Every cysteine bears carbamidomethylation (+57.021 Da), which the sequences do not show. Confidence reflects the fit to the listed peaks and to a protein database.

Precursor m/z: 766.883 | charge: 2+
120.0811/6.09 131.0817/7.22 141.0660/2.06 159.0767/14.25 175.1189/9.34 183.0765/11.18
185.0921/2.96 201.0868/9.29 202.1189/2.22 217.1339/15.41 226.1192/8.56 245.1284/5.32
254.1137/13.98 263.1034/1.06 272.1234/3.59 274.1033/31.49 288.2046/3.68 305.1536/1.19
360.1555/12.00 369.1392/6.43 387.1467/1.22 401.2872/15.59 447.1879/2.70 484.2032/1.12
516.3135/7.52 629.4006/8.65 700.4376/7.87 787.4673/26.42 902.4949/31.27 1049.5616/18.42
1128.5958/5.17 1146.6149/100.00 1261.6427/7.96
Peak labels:
| m/z | ion |
|---|---|
| 175.1189 | y1 |
| 288.2046 | y2 |
| 401.2872 | y3 |
| 516.3135 | y4 |
| 629.4006 | y5 |
| 700.4376 | y6 |
| 787.4673 | y7 |
| 902.4949 | y8 |
| 1049.5616 | y9 |
| 1146.6149 | y10 |
| 1261.6427 | y11 |
| 201.0868 | b2 |
| 272.1234 | b3 |
| 387.1467 | b4 |
| 484.2032 | b5 |
| 1128.5958 | y10-H2O |
| 183.0765 | b2-H2O |
| 254.1137 | b3-H2O |
| 369.1392 | b4-H2O |
| 131.0817 | internal-SA-CO |
| 141.0660 | internal-SA-H2O |
| 159.0767 | internal-SA |
| 217.1339 | internal-PF-CO |
| 245.1284 | internal-PF |
| 263.1034 | internal-FD |
| 274.1033 | internal-SAD |
| 360.1555 | internal-DPF |
| 447.1879 | internal-PFDS |
| 120.0811 | imm. F |
Call: [Acetyl]-ASADPFDSALDLLR (prob. 0.99)
Modifications: acetylation on the N-terminus | Chemical formula: C67H105N17O24 | Monoisotopic mass: 1531.7518 Da | Matched intensity: 96% | Bond coverage: 12 of 13 | Source protein: F-actin-capping protein subunit beta (BJF96_g4697, A0A366NH43) | Location: 2-15 | Species: Verticillium dahliae | Observed mass: 1531.751 Da

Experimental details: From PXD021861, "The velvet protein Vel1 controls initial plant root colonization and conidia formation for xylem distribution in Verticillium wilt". Derived from Verticillium dahliae JR2. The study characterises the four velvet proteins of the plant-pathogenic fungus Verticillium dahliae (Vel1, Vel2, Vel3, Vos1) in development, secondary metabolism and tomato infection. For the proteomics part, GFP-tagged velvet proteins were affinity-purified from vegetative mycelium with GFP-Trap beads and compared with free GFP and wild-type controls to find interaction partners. Experimental condition: strain: JR2; material: mycelium; medium: potato dextrose medium; time: 72 h growth; extract: GFP-Trap affinity pull-down. The digesting enzyme was trypsin. Note that the instrument was Q Exactive HF. Note that fragments of known charge are reported as if singly charged.